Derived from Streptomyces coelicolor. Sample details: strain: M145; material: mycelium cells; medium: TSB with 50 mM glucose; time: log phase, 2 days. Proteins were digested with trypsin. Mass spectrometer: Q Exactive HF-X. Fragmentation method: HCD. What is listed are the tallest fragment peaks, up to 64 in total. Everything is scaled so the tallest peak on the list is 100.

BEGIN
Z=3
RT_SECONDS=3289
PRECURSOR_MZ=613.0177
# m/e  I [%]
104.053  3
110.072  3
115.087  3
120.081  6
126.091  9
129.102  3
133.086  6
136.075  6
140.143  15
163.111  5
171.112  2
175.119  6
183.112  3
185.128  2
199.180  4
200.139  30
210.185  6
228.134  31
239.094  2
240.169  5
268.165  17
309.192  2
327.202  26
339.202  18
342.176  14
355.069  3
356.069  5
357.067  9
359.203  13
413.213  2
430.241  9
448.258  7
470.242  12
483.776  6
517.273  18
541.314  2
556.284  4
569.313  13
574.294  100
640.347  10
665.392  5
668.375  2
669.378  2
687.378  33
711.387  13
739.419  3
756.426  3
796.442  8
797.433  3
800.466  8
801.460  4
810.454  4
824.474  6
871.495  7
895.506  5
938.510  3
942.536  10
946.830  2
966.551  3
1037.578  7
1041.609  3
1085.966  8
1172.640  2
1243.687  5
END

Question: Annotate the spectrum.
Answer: immonium M 104.05, immonium K(ac)-NH3 126.09, internal VA 171.11, y1+ 175.12, internal AL 185.13, a2+ 200.14, b2+ 228.13, internal PK[+42.0106]-CO 240.17, internal PK[+42.0106] 268.17, b3-H2O+ 309.19, b3+ 327.20, internal PK[+42.0106]A 339.20, y3-NH3+ 342.18, y3+ 359.20, y4-NH3+ 413.21, y4+ 430.24, b8++ 448.26, internal PK[+42.0106]AM 470.24, b9++ 483.78, y5+ 517.27, y6-H2O+ 556.28, internal PK[+42.0106]AMV 569.31, y6+ 574.29, internal PK[+42.0106]AMVA 640.35, b6+ 665.39, y7+ 687.38, b7+ 796.44, y8+ 800.47, y9+ 871.50, b8+ 895.51, y10+ 942.54, b9+ 966.55, b10+ 1037.58, y11+ 1041.61, y12+ 1172.64, y13+ 1243.69

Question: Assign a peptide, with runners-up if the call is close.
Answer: NLVPK[+42.0106]AMVAALLGSAPSR (99%)

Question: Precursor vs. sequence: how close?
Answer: The error is +1.2 ppm, given a calculated m/z of 613.0170.